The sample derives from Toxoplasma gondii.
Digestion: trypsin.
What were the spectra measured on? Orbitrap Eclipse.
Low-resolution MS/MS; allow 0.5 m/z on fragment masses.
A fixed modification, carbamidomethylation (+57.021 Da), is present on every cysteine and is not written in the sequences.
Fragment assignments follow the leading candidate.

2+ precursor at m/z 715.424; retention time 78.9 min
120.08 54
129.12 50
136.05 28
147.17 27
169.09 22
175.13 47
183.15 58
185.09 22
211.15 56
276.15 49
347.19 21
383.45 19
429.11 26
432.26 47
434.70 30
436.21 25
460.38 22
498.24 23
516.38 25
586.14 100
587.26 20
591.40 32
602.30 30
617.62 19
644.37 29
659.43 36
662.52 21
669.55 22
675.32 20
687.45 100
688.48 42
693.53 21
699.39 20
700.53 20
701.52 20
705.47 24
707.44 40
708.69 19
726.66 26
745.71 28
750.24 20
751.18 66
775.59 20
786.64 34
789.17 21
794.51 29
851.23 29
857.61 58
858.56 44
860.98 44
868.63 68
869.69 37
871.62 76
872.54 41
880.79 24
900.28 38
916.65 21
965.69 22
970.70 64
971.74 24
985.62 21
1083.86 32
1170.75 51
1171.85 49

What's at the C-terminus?
Lysine (K).

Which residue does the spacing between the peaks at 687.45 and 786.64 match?
The interval measures 99.19 and matches valine (V), residue mass 99.07.

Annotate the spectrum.
147.17 [y1 +K]; 687.45 [y7]; 786.64 [y8 +V]; 857.61 [y9 +A]; 970.70 [y10 +L]; 1083.86 [y11 +L]; 276.15 [b3 +FGA]; 347.19 [b4 +A]; 460.38 [b5 +L]; 644.37 [b7 +LA]; 129.12 [y1-H2O]; 669.55 [y7-H2O]; 688.48 [y7 13C]; 971.74 [y10 13C]

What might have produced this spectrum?
FGAALLAVPAVSSVK (0.99)

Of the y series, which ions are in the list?
y1, y7, y8, y9, y10 and y11.